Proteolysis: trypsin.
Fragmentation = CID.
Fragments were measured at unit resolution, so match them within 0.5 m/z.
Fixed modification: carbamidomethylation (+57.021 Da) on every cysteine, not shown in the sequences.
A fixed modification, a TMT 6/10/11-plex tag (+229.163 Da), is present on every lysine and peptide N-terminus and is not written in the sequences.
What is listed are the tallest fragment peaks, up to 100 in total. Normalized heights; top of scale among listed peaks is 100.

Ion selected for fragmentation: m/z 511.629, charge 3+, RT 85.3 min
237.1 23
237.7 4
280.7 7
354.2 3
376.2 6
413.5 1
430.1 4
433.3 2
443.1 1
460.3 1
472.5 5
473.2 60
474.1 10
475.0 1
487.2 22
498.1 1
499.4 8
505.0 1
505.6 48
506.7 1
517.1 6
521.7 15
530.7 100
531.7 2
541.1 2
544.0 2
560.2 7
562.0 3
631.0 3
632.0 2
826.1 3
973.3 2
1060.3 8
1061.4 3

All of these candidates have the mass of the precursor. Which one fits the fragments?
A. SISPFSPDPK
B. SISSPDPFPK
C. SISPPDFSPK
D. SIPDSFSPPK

Best fit: C
How many b and y ions match? 7 for A, 6 for B, 12 for C and 5 for D.

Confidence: 99%
Annotation: 530.7 is b8++ | 473.2 is y2+ | 505.6 is p-H2O+++ | 237.1 is y2++ | 487.2 is b7++ | 521.7 is b8-H2O++ | 474.1 is y2+ 13C | 1060.3 is b8+ | 560.2 is y3+ | 280.7 is y3++ | 376.2 is y1+ | 517.1 is b3+ | 430.1 is b2+ | 826.1 is b6+ | 354.2 is y4++ | 1061.4 is b8+ 13C | 973.3 is b7+